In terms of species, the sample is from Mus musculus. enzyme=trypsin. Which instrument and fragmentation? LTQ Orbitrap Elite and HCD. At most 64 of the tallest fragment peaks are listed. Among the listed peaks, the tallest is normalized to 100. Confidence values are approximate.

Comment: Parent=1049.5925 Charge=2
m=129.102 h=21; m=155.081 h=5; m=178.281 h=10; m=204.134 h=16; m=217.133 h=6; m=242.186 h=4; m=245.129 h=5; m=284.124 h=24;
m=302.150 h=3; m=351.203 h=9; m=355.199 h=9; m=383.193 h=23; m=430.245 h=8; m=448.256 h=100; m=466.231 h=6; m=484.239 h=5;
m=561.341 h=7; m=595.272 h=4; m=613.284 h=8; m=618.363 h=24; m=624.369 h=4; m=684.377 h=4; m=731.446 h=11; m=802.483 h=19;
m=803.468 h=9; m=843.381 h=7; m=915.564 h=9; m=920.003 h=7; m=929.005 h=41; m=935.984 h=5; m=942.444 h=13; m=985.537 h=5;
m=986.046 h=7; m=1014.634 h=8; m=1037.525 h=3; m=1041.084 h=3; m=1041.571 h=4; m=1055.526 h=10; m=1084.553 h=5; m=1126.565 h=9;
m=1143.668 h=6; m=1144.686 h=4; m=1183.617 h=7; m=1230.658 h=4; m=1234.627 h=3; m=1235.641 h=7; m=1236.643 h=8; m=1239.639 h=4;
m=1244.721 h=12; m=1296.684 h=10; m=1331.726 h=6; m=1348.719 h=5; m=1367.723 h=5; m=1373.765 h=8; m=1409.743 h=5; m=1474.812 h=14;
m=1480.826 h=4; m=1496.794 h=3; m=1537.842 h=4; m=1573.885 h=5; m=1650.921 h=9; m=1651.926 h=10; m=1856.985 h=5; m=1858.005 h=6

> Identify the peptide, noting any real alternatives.
KLPGEVTETEVIALGLPFGK, 0.99

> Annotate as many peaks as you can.
y1-H2O	129.102
int PG	155.081
y2	204.134
int PF-CO	217.133
b2	242.186
int PF	245.129
int PGE	284.124
int PFG	302.150
y3	351.203
int PGEV	383.193
y4-H2O	430.245
y4	448.256
int PGEVT	484.239
y5	561.341
int PGEVTE	613.284
y6	618.363
b6	624.369
b13++	684.377
y7	731.446
y8	802.483
y9	915.564
y18-H2O++	920.003
y18++	929.005
y19++	985.537
y19++ iso1	986.046
y10	1014.634
parent-NH3++	1041.084
b10	1084.553
y11	1143.668
b11	1183.617
y12	1244.721
b12	1296.684
b13	1367.723
y13	1373.765
y14	1474.812
b14	1480.826
b15	1537.842
y15	1573.885
b16	1650.921
b16 iso1	1651.926
y18	1856.985

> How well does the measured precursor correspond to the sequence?
Referenced to the computed m/z of 1049.5934, the error is -0.8 ppm.